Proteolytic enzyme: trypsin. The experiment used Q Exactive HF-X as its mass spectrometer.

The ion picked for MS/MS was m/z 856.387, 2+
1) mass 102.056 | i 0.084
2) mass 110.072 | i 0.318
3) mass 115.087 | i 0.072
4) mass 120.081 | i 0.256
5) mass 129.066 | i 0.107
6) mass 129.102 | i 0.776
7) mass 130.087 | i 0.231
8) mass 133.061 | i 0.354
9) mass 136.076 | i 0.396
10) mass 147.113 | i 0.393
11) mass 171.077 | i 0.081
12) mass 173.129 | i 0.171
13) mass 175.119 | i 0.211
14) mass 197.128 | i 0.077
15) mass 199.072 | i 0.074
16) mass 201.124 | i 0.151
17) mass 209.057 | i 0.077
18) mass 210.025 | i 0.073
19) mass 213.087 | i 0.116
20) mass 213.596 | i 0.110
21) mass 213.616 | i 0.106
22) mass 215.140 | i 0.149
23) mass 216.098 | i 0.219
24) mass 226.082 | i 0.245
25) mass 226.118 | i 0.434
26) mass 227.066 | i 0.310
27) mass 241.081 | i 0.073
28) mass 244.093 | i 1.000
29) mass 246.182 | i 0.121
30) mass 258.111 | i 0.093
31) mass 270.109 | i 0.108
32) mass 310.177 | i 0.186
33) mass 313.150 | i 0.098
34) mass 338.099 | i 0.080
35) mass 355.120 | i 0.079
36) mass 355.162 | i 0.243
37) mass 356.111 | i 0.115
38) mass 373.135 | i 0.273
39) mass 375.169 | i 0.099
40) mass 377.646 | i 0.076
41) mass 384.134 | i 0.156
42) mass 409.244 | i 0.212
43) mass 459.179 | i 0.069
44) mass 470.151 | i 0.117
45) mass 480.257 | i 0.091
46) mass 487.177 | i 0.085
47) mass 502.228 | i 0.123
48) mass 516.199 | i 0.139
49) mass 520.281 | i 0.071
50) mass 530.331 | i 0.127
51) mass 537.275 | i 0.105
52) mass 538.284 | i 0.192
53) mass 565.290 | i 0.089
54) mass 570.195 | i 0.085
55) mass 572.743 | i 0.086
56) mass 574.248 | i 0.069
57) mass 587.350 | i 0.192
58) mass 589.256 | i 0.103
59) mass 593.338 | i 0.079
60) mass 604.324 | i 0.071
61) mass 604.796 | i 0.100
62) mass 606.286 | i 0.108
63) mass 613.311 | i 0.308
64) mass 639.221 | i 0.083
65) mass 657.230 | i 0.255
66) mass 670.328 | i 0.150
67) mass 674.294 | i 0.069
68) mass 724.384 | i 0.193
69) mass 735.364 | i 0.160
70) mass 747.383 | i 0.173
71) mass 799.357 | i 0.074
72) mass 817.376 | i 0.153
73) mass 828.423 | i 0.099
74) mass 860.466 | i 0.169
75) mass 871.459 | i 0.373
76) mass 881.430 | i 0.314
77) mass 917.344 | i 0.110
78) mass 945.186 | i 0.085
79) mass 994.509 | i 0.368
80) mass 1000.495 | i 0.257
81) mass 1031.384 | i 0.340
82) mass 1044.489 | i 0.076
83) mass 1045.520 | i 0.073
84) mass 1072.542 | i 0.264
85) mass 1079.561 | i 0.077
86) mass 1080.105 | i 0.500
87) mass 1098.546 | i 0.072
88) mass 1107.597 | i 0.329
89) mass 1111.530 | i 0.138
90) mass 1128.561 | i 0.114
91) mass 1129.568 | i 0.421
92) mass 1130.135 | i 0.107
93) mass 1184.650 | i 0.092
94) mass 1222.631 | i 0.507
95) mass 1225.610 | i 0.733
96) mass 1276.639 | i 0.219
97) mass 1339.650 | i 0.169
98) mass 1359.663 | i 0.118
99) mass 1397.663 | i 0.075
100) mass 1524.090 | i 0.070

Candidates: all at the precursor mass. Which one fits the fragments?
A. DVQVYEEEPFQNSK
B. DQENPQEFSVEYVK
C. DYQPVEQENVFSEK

It's B: DQENPQEFSVEYVK.

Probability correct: 90%
Marked peaks: 102.056: E immonium, 120.081: F immonium, 129.102: y1-H2O, 130.087: y1-NH3, 136.076: Y immonium, 147.113: y1, 216.098: a2, 226.082: b2-H2O, 227.066: b2-NH3, 244.093: b2, 246.182: y2, 355.120: b3-H2O, 355.162: internal-PQE, 356.111: b3-NH3, 373.135: b3, 409.244: y3, 470.151: b4-NH3, 487.177: b4, 502.228: internal-PQEF, 520.281: y4-H2O, 538.284: y4, 604.796: y10-NH3 2+, 613.311: y10 2+, 670.328: y11 2+, 724.384: y6, 871.459: y7, 1000.495: y8, 1111.530: y9-NH3, 1128.561: y9, 1225.610: y10, 1339.650: y11